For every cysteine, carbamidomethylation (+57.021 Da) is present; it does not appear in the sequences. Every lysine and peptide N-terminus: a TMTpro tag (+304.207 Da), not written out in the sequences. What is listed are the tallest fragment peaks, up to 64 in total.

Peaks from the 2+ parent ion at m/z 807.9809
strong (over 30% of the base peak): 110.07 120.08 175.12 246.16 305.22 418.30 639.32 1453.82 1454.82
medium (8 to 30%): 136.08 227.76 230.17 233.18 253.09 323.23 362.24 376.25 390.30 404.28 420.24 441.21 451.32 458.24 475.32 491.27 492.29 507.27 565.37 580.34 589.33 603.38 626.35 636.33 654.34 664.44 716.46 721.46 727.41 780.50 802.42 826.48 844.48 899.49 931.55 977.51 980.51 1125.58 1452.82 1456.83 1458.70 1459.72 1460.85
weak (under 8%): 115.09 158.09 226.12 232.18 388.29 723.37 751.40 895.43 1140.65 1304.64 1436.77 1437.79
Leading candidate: GIQLNTILPDAR
Confidence in the match: near certain, 99%
Modifications: only the fixed ones
Molecular formula: C65[13C]7H124N18[15N]2O21
Bond coverage: 8 of 11
Species: Homo sapiens
Peptide ends: one end was not made by the enzyme
Fragment ions: y2 (246.16) | y1 (175.12) | intact tag (305.22) | b2 (475.32) | b3 (603.38) | b1 (362.24) | y4 (458.24) | b4 (716.46) | y4-NH3 (441.21) | b6 (931.55) | y8 (899.49) | y10 (1140.65) | y1-NH3 (158.09)

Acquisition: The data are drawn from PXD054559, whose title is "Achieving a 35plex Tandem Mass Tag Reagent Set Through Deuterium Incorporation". The origin of the sample is Homo sapiens. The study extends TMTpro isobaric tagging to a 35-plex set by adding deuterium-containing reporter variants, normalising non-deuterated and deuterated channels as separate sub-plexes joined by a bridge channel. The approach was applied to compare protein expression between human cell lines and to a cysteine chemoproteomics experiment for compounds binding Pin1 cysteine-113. The protease used was trypsin. The data were collected using HCD fragmentation.